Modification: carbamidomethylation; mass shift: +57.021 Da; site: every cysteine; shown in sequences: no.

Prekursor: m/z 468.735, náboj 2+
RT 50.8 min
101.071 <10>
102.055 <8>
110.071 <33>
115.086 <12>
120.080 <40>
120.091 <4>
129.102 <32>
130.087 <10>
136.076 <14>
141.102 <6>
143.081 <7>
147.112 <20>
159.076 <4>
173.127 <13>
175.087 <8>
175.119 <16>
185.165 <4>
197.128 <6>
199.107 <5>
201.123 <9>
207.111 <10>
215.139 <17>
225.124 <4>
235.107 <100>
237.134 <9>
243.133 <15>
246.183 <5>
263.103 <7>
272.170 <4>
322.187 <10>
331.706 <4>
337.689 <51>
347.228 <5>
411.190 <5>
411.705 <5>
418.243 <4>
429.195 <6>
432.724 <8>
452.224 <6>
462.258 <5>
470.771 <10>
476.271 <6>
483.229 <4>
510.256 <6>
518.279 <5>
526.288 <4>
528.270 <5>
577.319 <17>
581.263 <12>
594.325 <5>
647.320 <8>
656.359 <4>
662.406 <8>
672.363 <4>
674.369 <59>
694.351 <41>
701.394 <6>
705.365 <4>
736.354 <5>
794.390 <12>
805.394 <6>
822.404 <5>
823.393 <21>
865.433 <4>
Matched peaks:
mz,ion
235.107,a2
674.369,y6
337.689,y6^2
120.080,imm F
129.102,y1-H2O
147.112,y1
577.319,y5
173.127,internal TV-CO
130.087,y1-NH3
201.123,internal TV
102.055,imm E
263.103,b2
429.195,internal PTET
476.271,y4
528.270,internal PTETV
347.228,y3
199.107,internal PT
246.183,y2
656.359,y6-H2O
Interpretation: DFPTETVK - 99%
Theoretical neutral mass: 935.4600 Da; Bond coverage: 6 of 7; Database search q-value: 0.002; Source protein: Interferon-related developmental regulator 1 (Ifrd1, A0A8C2MY80); Taxon: Cricetulus griseus; Precursor neutral mass: 935.455 Da; Order taken from the database: D1-F2

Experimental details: The sample was obtained from Cricetulus griseus. Enzyme used for proteolysis: trypsin. The peptide ions were fragmented by HCD; the mass spectrometer was Orbitrap Eclipse.